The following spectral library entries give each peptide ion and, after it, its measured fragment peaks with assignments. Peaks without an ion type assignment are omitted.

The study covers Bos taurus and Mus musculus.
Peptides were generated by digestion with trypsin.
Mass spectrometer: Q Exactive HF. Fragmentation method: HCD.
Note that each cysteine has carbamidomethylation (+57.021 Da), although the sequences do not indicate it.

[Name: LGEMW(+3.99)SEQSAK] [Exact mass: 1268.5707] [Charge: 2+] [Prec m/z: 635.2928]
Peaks
102.055=401 = E immonium
104.053=237 = M immonium
129.103=270 = y1-18
130.087=129 = y1-17
143.118=193 = a2
147.113=235 = y1
159.077=119 = int SA
171.113=877 = b2
187.071=283 = int GE
218.151=182 = y2
258.109=102 = int EQ
272.161=113 = a3
300.156=938 = b3
305.182=329 = y3
318.112=135 = int GEM
322.122=136 = int MW(+3.99)
416.216=144 = y4-17
433.242=261 = y4
562.286=205 = y5
649.316=1000 = y6
822.365=252 = y7-17
839.389=664 = y7
970.431=457 = y8
1156.501=341 = y10
$$$$
Assignment confidence: 90%

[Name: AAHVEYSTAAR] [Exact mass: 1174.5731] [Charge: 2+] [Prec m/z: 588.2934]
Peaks
110.072=738 = H immonium
115.086=68 = a2
136.076=79 = Y immonium
158.092=85 = y1-17
175.119=457 = y1
209.104=95 = int AH
209.140=298 = int HV-28
237.135=239 = int HV
262.129=241 = b3-18
280.140=969 = b3
351.214=91 = a4
379.210=101 = b4
418.238=56 = y4
505.273=91 = y5
508.252=123 = b5
517.256=343 = y9^2
552.776=66 = y10^2
668.335=365 = y6
779.369=62 = y7-18
797.379=1000 = y7
896.446=741 = y8
$$$$
Assignment confidence: 99%

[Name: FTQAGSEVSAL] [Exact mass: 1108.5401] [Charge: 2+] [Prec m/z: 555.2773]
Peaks
84.045=83 = E-18 immonium
86.097=875 = L/I immonium
101.071=226 = Q immonium
102.055=130 = E immonium
120.081=458 = F immonium
131.081=308 = int SA-28
132.102=1000 = y1
159.077=610 = int SA
199.071=126 = int SE-18
200.103=89 = int QA
203.139=561 = y2
217.082=83 = int SE
221.129=221 = a2
230.114=120 = int TQ
231.112=149 = b2-18
249.124=171 = b2
290.172=113 = y3
345.141=80 = int AGSE
359.171=269 = b3-18
377.182=128 = b3
448.217=133 = b4
505.240=82 = b5
703.304=245 = b7-18
721.312=171 = b7
$$$$
Assignment confidence: 99%

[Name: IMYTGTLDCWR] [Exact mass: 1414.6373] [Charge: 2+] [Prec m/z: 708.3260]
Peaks
136.076=525 = Y immonium
175.119=716 = y1
217.137=1000 = a2
245.132=470 = b2
521.228=403 = y3
636.255=177 = y4
749.339=118 = y5
850.382=127 = y6
907.410=489 = y7
1008.457=460 = y8
1171.517=533 = y9
$$$$
Assignment confidence: 99%